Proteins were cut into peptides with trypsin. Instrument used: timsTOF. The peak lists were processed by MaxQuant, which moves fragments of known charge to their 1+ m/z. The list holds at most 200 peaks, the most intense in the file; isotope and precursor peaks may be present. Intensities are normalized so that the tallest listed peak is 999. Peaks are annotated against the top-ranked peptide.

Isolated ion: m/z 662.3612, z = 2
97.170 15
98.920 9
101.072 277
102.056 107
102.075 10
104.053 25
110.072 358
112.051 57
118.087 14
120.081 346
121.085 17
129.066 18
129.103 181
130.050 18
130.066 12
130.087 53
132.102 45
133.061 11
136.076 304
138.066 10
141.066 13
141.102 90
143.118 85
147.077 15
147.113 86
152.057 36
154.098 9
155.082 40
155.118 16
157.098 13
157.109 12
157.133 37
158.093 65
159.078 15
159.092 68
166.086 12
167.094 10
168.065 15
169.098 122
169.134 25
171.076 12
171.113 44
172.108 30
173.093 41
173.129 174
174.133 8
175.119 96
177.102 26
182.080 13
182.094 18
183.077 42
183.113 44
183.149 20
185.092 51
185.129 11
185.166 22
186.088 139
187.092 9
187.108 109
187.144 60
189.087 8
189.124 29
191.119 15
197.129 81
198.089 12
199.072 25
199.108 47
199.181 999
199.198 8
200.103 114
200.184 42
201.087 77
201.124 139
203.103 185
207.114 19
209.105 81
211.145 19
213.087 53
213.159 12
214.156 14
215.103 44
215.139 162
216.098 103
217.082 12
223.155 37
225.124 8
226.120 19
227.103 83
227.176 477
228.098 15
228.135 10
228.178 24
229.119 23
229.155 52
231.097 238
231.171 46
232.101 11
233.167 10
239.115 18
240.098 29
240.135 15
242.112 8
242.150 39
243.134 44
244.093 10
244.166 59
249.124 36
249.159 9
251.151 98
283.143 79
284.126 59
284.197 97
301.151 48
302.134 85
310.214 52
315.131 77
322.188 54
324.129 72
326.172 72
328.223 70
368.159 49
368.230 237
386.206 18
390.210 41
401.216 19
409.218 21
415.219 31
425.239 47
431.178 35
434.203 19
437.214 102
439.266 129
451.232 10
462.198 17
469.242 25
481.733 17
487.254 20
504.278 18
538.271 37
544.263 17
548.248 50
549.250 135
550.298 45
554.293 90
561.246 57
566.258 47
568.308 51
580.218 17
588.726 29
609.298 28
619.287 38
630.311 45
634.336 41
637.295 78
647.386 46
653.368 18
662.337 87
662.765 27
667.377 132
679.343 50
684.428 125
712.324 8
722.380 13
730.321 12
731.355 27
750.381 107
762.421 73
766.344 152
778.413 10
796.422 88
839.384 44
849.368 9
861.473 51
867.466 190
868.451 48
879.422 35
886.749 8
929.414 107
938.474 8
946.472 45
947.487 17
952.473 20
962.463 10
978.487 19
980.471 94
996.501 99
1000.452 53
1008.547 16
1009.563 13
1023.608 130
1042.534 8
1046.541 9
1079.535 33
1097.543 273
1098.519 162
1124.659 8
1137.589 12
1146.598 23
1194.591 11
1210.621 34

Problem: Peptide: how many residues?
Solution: Peptide length = 12 residues.

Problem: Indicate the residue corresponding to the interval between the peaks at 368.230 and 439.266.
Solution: The match is alanine (A): gap 71.036, residue mass 71.037.

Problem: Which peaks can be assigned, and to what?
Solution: a2 = 199.181 | b2 = 227.176 | imm. H = 110.072 | y10 = 1097.543 | y3 = 368.230 | y8 = 867.466 | y6 = 667.377 | y4 = 439.266 | imm. E = 102.056 | internal IDAH = 437.214 | y9 = 996.501 | y5 = 554.293 | y7 = 796.422 | internal TEA = 302.134 | internal DAH = 324.129 | b3 = 328.223 | internal TEA-H2O = 284.126 | internal AHL = 322.188 | b3-H2O = 310.214 | y2 = 231.171 | a2 iso1 = 200.184 | b10-H2O^2 = 538.271 | internal TEAE = 431.178 | y10-H2O = 1079.535 | internal LTEA = 415.219 | b2 iso1 = 228.178 | y9-H2O = 978.487 | y1 = 118.087 | y2-H2O = 213.159 | y7-H2O = 778.413

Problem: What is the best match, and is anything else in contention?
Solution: ILTEAEIDAHLV (99%)

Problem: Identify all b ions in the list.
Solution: b2 and b3.

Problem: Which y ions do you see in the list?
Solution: y1, y2, y3, y4, y5, y6, y7, y8, y9 and y10.

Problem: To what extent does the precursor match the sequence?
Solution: Calculated m/z 662.3614 implies an error of -0.3 ppm.

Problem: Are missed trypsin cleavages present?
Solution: Zero missed sites.